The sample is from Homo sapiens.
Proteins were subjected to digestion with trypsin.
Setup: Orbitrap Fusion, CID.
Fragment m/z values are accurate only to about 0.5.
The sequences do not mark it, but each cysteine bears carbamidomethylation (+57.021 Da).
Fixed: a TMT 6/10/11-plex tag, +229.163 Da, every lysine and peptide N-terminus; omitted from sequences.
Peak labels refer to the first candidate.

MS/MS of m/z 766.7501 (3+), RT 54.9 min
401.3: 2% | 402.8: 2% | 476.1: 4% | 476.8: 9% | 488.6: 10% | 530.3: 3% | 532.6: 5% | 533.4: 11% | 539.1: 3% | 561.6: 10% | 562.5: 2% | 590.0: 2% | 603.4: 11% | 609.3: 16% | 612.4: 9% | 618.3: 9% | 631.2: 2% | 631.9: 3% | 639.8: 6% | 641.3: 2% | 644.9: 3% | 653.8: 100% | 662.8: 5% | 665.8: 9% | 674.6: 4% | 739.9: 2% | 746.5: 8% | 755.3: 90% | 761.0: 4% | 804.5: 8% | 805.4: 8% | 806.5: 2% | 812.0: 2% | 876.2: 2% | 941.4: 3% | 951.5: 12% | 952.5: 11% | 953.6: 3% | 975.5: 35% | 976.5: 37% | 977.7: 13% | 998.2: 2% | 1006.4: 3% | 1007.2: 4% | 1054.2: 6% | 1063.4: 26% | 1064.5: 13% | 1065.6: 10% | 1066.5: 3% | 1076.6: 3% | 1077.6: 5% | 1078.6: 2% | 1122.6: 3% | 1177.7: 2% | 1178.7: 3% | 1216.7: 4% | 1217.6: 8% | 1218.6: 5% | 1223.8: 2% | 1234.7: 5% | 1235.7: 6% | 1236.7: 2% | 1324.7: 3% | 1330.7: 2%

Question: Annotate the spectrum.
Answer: 401.3 = y(3), 530.3 = y(4), 975.5 = y(8), 488.6 = y(8)^2, 1076.6 = y(9), 539.1 = y(9)^2, 1177.7 = y(10), 1234.7 = y(11), 618.3 = y(11)^2, 674.6 = y(12)^2, 641.3 = b(5), 804.5 = b(6), 951.5 = b(7), 561.6 = b(9)^2, 746.5 = y(6)-H2O, 1216.7 = y(11)-H2O, 1217.6 = y(11)-NH3, 1330.7 = y(12)-NH3, 653.8 = b(11)-H2O^2, 609.3 = y(11)-H2O^2 or y(11)-NH3^2, 1218.6 = y(11)-NH3+i

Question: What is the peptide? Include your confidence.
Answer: LSPGGYFIGTTPNSFELIR
How sure: 99%

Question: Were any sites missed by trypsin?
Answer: No missed sites.